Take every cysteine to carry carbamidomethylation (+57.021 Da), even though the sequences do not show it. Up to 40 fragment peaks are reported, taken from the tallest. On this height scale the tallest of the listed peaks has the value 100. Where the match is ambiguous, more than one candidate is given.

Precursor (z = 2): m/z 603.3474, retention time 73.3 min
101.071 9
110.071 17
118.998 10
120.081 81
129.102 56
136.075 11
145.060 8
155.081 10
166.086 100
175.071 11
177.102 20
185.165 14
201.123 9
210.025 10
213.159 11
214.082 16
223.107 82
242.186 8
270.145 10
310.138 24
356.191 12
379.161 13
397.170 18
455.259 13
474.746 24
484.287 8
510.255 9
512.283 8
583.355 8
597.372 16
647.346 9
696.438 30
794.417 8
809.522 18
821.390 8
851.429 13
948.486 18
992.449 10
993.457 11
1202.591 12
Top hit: IKQNIVISSGF (0.99)
Chemical formula: C55H92N14O16; Calculated mass: 1204.6816 Da; Matched intensity: 63%; Bonds covered: 8 of 10; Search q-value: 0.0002; From protein: FUN14 domain-containing protein 1 (FUNDC1, Q8IVP5); Position in protein: 135-145; Taxon: Homo sapiens; Order not fixed by the main ion series: I1-K2, Q3-N4
Assignments:
101.07,immonium Q
120.08,immonium F
145.06,int SG
166.09,y1
175.07,int SS
185.17,int IV-CO
201.12,int IS
213.16,int IV
223.11,y2
242.19,b2
310.14,y3
356.19,int QNI
379.16,y4-H2O
397.17,y4
455.26,int QNIV
484.29,b4
510.26,y5
597.37,b5
696.44,b6
809.52,b7

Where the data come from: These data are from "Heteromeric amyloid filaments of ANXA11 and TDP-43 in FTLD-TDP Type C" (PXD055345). This sample is of Homo sapiens origin. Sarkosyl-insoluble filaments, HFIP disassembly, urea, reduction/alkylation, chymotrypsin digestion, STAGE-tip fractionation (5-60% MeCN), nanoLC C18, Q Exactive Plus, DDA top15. Recorded for this sample: material: prefrontal cortex, sarkosyl-insoluble filament extract; clinical group: FTLD-TDP type C; extract: sarkosyl-insoluble, chymotrypsin digest; fraction: 1. Peptides were generated by digestion with chymotrypsin. Fragmentation was carried out by HCD, with Q Exactive Plus as the instrument.